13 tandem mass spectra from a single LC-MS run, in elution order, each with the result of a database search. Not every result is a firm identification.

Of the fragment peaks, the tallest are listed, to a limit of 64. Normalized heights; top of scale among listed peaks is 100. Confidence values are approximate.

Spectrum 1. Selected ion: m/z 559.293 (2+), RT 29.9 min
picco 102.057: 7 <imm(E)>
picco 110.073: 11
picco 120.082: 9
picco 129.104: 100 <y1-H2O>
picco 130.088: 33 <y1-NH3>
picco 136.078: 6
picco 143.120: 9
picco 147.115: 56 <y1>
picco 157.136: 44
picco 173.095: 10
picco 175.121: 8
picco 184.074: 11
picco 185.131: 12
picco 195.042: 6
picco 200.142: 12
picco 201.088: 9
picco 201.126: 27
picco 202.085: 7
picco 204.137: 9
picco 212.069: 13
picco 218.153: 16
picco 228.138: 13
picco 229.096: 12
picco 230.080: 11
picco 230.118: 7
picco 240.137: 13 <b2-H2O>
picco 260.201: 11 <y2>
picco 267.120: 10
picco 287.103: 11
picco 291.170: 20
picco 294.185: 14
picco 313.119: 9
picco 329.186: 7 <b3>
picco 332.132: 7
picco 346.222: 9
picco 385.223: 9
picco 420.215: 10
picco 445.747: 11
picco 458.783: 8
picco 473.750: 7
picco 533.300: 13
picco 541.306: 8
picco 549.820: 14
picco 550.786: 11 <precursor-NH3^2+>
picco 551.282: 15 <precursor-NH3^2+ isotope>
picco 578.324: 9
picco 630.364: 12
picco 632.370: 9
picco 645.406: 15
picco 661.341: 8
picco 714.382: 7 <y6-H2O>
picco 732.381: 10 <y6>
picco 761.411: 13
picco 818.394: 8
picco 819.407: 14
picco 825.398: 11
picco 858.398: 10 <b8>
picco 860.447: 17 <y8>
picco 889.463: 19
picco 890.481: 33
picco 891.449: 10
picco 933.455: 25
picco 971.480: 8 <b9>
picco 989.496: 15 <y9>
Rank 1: KEAGDDELIK (high)
Bond coverage: 6 of 9

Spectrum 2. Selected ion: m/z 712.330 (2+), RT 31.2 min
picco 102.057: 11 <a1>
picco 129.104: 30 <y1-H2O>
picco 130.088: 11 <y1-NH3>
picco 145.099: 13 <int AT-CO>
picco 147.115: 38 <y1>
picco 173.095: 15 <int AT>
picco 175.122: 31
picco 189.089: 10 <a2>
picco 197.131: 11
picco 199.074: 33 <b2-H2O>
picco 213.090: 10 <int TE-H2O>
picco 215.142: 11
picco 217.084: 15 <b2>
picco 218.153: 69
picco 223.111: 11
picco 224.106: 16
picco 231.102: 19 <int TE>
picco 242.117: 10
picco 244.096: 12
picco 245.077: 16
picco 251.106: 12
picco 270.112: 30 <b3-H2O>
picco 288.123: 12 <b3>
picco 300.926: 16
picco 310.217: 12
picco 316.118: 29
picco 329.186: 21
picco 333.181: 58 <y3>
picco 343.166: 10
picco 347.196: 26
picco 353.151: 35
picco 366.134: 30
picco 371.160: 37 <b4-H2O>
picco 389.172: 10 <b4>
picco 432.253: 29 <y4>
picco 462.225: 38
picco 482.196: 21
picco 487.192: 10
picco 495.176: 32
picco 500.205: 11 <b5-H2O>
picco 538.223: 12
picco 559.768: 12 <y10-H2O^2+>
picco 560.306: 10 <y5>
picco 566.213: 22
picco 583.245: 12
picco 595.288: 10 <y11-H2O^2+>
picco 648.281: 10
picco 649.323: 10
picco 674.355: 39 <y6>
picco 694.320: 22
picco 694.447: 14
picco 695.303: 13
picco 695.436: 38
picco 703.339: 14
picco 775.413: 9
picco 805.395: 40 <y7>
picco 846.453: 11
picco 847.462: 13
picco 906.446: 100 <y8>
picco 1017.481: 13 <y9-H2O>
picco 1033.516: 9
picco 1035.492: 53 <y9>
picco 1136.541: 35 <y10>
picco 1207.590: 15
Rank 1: ESATETMNQVGEK (very high)
Bond coverage: 10 of 12

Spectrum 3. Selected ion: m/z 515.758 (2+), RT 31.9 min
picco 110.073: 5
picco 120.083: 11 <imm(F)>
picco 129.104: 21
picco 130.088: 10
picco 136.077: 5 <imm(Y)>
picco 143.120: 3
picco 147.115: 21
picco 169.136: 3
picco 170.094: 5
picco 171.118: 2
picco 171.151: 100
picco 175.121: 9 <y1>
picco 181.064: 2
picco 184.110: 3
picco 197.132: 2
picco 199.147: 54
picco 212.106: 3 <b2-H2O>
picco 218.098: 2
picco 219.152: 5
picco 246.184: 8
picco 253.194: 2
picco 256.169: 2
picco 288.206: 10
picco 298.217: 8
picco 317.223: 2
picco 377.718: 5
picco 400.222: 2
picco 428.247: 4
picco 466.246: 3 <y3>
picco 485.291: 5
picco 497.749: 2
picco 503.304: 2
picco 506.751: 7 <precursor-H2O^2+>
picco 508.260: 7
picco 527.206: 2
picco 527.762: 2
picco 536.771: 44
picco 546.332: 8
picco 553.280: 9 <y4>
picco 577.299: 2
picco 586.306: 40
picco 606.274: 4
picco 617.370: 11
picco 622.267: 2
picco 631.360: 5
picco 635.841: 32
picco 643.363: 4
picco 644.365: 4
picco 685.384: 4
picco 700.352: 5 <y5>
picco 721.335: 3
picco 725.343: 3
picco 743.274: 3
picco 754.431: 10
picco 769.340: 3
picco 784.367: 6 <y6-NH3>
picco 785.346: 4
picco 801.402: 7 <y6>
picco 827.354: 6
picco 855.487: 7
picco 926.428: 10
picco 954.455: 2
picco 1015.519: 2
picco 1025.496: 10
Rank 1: QTTFSYQR (high)
Bond coverage: 5 of 7

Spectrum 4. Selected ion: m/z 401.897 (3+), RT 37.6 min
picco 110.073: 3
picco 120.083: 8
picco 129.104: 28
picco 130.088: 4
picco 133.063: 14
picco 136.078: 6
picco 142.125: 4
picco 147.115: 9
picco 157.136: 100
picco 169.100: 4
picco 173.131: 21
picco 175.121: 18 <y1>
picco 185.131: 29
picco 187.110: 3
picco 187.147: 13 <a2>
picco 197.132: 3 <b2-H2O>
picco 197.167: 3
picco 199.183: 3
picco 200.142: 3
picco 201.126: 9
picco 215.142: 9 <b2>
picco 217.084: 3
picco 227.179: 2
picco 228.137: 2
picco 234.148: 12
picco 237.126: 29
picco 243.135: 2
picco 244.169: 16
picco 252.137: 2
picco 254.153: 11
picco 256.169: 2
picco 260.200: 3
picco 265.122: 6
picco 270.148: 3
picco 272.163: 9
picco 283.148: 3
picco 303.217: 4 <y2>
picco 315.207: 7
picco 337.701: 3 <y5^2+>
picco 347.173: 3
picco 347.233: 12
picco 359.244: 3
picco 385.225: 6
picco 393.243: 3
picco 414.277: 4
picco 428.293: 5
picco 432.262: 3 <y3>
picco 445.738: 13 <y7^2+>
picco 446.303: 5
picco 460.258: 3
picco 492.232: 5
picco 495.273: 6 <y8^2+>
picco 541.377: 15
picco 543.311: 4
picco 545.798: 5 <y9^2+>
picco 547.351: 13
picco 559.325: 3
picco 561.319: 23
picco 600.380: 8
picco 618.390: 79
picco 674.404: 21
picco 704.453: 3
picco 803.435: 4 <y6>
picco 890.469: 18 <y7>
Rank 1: ITVSELEEKR (high)
Bond coverage: 8 of 9

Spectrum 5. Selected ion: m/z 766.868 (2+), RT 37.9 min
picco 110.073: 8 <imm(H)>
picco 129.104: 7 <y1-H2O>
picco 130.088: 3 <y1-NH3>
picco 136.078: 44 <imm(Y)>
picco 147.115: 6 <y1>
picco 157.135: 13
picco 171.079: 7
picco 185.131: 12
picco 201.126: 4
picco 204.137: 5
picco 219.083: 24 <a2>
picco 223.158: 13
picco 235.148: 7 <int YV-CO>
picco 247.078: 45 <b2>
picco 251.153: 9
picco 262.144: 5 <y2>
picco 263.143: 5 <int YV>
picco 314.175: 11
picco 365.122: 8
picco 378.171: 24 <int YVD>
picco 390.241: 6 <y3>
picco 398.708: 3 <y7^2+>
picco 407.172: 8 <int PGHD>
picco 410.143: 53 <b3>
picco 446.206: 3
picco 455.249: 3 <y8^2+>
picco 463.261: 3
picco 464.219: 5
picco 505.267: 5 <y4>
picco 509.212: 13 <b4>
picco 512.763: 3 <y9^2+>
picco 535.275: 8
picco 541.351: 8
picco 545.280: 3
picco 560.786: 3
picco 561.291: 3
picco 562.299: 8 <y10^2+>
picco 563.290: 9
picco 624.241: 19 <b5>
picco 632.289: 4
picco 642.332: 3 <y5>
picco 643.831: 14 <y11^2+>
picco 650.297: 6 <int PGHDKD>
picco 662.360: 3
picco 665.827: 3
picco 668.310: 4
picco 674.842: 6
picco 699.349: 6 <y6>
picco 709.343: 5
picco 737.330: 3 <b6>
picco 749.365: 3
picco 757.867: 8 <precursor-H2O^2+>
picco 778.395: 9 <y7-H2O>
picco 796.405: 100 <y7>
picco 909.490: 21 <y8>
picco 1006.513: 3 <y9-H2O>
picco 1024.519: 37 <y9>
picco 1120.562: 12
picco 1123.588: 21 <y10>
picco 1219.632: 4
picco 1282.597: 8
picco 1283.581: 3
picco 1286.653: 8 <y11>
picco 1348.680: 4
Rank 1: DMYVDIPGHDKDK (very high)
Bond coverage: 11 of 12

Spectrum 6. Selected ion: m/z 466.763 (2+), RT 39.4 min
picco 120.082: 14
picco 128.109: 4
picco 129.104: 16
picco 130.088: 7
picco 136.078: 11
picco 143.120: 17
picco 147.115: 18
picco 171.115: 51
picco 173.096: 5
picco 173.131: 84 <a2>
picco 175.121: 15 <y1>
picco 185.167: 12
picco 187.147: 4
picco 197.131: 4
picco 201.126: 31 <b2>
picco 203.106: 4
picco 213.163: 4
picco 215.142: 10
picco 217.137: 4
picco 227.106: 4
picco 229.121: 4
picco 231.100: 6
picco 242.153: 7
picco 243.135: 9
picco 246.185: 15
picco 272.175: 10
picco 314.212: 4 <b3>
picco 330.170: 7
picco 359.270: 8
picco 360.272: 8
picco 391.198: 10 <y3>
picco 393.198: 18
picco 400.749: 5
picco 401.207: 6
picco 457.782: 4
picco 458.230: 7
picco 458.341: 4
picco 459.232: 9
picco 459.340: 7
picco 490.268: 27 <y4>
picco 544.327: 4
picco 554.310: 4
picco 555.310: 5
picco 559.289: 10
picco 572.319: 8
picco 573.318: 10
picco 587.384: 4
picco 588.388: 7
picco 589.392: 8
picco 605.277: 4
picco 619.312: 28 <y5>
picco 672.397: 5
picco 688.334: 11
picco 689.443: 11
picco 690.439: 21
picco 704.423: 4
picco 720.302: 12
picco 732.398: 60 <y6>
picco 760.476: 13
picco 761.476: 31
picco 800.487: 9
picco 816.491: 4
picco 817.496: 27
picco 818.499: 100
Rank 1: SILEVSER (very high)
Bond coverage: 5 of 7
Looks chimeric with: LGATEVIVK (2+), giving 147.115: y1, 171.115: b2, 242.153: b3, 246.185: y2, 359.270: y3, 458.341: y4, 587.384: y5, 816.491: y8

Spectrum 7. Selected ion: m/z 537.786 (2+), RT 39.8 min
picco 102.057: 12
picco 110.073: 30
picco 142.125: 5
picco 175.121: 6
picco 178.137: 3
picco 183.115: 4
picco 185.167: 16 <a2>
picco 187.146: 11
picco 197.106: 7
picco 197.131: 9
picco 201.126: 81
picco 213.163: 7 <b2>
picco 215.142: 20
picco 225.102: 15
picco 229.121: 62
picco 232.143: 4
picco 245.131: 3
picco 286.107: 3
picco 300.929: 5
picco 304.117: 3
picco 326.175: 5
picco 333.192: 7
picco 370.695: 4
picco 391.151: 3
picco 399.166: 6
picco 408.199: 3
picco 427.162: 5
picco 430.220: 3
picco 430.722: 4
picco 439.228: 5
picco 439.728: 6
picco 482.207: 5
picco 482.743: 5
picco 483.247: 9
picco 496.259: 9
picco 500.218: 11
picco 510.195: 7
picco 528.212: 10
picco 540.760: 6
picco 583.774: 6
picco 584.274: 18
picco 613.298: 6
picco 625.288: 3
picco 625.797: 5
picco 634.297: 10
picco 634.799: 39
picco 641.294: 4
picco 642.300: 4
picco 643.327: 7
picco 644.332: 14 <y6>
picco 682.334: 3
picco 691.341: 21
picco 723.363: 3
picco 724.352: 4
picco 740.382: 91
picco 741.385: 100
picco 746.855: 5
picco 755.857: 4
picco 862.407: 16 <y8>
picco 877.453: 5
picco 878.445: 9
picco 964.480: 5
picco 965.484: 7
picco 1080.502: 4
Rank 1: VLSMGPEDVK (low)

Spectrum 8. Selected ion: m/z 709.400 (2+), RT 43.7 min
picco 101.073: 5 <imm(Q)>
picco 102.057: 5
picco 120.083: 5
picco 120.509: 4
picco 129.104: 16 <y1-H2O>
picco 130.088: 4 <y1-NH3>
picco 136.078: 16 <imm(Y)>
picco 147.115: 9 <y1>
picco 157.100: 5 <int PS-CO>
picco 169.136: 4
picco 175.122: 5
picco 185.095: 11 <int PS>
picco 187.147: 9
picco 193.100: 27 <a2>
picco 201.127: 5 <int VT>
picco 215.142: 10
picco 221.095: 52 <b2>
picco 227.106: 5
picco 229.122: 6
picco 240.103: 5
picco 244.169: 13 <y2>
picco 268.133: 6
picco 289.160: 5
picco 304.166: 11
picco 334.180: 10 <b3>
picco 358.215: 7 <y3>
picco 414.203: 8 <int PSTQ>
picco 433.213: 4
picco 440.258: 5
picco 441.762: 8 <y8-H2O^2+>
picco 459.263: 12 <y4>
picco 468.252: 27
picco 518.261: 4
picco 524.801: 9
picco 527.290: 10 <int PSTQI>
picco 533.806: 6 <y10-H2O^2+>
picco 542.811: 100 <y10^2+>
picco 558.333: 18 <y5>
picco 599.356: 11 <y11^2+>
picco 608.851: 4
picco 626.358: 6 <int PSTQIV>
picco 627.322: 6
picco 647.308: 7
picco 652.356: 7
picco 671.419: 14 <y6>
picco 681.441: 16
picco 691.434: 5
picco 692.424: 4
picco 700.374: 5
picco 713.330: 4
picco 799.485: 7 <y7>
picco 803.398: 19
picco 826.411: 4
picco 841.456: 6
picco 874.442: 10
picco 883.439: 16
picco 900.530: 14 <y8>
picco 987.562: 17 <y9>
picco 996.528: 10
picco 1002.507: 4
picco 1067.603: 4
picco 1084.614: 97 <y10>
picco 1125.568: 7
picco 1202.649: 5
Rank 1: GYIPSTQIVTNPK (very high)
Bond coverage: 11 of 12

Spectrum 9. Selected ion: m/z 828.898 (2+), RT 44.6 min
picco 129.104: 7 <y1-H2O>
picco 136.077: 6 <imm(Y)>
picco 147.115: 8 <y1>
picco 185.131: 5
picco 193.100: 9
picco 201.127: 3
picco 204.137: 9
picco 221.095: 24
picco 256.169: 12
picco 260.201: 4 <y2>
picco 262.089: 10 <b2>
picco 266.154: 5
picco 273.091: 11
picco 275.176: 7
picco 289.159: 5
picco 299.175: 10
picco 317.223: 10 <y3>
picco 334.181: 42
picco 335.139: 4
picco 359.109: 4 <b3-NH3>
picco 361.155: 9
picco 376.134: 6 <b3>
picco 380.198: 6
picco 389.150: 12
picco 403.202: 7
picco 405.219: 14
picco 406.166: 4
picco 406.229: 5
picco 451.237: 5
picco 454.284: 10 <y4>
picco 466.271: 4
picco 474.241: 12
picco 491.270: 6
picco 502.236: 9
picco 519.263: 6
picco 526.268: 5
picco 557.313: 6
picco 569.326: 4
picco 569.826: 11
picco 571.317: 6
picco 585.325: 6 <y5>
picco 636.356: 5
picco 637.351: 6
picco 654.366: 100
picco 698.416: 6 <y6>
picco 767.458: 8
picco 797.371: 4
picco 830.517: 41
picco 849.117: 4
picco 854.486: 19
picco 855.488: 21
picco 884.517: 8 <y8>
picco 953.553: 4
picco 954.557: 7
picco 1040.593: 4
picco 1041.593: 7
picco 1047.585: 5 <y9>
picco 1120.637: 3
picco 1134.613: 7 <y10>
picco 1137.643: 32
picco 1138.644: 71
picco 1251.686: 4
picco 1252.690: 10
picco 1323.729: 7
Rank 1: M(+15.99)NNM(+15.99)SYSVLMHGLK (high)
Bond coverage: 11 of 13
Looks chimeric with: GYIANPSVSLPPNAAGK (2+), giving 204.137: y2, 221.095: b2, 275.176: y3, 334.181: b3, 405.219: b4, 519.263: b5, 557.313: y6, 654.366: y7, 854.486: y9, 953.553: y10, 1040.593: y11, 1137.643: y12, 1251.686: y13

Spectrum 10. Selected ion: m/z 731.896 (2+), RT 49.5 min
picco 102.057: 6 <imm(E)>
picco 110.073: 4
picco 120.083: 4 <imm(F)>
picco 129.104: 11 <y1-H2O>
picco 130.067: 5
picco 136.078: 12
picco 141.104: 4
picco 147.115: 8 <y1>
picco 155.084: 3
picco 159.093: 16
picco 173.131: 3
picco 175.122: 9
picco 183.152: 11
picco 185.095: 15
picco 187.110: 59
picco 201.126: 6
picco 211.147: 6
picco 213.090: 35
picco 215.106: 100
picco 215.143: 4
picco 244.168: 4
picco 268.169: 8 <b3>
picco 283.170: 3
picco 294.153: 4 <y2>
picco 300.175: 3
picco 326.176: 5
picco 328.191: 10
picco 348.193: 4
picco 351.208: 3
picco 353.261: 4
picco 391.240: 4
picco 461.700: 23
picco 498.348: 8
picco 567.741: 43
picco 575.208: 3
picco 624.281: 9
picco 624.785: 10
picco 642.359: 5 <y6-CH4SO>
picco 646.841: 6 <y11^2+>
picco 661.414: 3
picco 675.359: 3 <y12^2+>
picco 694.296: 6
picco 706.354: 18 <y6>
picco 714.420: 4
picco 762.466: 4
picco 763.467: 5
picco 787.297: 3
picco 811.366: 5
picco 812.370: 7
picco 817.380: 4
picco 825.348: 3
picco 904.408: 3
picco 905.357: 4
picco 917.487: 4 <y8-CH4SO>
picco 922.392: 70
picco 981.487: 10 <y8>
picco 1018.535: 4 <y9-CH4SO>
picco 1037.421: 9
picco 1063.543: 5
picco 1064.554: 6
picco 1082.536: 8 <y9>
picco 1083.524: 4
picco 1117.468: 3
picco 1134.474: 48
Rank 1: IGPLTFQPSEVM(+15.99)K (high)
Bond coverage: 8 of 12

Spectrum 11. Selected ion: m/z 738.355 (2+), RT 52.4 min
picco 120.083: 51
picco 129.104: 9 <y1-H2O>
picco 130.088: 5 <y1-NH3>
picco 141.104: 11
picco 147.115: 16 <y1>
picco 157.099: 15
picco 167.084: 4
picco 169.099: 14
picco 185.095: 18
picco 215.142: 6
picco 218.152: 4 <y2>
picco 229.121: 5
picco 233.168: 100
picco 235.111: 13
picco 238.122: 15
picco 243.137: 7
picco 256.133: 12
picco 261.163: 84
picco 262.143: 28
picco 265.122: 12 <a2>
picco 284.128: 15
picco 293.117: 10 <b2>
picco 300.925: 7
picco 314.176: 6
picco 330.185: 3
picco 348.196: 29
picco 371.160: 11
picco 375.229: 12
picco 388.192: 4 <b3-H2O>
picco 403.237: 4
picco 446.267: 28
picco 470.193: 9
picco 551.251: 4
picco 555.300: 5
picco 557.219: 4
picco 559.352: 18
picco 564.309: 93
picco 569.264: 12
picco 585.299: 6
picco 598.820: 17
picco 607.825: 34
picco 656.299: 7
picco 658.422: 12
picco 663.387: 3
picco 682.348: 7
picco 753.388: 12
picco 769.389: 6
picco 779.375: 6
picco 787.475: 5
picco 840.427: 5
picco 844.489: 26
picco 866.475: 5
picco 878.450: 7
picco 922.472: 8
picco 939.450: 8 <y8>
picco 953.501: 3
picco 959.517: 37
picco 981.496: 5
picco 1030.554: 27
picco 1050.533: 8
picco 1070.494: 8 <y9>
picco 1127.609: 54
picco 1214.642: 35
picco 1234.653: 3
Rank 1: EYLMDQLDSYAK (high)
Bond coverage: 5 of 11
Looks chimeric with: ELAIQTQEELFR (2+), giving 243.137: b2, 314.176: b3, 922.472: y7, 1050.533: y8, 1234.653: y10

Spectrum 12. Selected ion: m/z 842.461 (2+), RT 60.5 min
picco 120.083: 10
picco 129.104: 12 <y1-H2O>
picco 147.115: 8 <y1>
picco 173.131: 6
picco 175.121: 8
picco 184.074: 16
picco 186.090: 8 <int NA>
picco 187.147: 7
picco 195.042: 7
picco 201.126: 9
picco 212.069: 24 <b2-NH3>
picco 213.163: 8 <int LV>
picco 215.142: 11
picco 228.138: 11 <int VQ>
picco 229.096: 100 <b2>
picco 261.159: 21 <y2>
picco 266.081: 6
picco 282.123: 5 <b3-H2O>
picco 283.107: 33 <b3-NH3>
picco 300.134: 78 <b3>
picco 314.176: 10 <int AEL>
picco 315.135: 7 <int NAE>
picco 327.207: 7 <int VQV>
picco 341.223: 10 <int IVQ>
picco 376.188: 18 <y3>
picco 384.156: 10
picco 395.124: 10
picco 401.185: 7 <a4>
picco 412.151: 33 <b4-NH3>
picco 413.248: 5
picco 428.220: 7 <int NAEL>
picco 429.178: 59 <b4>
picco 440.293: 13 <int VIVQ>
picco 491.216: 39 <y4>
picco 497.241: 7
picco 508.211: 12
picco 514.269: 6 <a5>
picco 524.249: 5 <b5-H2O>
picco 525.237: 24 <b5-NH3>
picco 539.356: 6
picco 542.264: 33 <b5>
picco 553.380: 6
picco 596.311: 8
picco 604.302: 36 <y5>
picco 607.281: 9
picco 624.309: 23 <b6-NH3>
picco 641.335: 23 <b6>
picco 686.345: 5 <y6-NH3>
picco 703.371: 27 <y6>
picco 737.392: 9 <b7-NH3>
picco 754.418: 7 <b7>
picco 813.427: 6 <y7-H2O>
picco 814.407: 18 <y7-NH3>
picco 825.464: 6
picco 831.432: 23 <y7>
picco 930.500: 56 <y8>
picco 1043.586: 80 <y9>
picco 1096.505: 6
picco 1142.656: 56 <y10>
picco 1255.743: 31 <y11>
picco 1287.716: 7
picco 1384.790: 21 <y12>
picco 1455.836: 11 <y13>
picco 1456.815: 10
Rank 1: NNAELVIVQVLDDNK (very high)
Bond coverage: 13 of 14

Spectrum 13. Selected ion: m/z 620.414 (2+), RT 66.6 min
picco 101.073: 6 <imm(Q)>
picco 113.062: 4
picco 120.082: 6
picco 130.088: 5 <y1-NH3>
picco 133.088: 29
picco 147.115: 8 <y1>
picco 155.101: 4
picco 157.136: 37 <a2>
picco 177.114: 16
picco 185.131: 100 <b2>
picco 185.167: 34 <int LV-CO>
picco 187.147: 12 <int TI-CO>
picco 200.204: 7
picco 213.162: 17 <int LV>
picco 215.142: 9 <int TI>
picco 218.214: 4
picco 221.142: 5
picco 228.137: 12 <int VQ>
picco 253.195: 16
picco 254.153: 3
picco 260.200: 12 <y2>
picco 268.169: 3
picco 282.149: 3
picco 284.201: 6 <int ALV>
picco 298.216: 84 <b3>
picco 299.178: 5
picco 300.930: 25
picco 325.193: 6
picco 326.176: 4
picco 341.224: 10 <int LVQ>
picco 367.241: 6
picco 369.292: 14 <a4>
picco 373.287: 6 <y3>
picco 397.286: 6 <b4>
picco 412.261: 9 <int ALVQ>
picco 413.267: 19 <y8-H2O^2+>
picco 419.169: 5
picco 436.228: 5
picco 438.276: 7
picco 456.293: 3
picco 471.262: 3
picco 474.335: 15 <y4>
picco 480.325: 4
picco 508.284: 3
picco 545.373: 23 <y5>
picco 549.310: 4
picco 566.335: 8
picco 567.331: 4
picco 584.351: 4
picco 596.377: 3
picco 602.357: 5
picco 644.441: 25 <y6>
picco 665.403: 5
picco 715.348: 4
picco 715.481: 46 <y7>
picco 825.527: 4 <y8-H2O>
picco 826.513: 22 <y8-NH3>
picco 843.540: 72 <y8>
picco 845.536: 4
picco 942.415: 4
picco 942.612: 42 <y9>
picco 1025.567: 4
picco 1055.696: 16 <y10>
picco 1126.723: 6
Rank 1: LALVQAVATILK (very high)
Bond coverage: 10 of 11

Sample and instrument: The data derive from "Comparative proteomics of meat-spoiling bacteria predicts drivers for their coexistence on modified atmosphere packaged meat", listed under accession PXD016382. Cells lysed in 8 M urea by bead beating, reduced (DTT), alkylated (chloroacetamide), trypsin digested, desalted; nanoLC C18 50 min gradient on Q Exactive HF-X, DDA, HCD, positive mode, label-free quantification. Sample details: material: bacterial cells; medium: meat simulation medium; time: exponential growth phase. Cleavage enzyme: trypsin. MS/MS on Q Exactive HF-X, fragmentation by HCD.